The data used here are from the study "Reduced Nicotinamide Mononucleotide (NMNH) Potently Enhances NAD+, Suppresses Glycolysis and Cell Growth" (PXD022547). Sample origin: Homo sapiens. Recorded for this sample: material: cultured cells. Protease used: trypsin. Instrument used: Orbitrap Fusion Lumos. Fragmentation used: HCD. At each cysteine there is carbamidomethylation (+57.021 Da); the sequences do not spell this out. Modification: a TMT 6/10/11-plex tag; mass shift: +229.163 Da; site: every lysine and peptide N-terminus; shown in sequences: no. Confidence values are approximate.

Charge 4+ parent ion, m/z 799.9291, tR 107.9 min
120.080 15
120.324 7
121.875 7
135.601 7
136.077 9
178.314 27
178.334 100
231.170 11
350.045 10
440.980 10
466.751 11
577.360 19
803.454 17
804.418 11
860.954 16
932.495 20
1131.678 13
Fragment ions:
932.495: b6
577.360: b3
803.454: b5
860.954: y12++
120.080: imm. F
804.418: y11++
Peptide call: VFTPEEAVNFILSCLEDEKIQTR (prob. 0.60) / another sequence or form (prob. 0.40)
Observed mass: 3195.687 Da